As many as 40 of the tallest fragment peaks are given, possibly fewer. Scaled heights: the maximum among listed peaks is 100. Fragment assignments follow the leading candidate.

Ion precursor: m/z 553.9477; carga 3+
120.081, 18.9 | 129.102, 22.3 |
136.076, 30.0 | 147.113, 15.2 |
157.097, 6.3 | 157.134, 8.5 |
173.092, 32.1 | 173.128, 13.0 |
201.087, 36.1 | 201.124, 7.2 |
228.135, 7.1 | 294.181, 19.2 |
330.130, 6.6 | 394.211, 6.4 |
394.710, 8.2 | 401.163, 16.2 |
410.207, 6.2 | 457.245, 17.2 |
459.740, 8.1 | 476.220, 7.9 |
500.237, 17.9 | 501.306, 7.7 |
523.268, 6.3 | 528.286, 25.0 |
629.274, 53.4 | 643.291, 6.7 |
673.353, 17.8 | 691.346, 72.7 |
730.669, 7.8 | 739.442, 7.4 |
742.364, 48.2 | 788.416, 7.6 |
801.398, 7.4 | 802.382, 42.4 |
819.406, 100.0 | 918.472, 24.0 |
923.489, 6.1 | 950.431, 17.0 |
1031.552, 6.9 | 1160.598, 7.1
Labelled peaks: 819.406 is y6; 691.346 is y5; 629.274 is b6; 742.364 is b7; 802.382 is y6-NH3; 201.087 is b2; 173.092 is a2; 136.076 is immonium Y; 528.286 is y4; 918.472 is y7; 129.102 is y1-H2O; 294.181 is y2; 120.081 is immonium F; 500.237 is b5; 457.245 is y3; 401.163 is b4; 147.113 is y1; 459.740 is y7++; 1160.598 is y9; 228.135 is int(VQ); 1031.552 is y8; 330.130 is b3; 410.207 is y6++
Top hit: AEEAVELVQYAYFK
Confidence: 99%
Molecular formula: C78H114N16O24
Precursor error: +1.3 ppm
Protein: DNA replication licensing factor MCM3 (MCM3, P25205)
Location: 642-655

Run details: The sample was taken from Homo sapiens. The fragments were produced by HCD.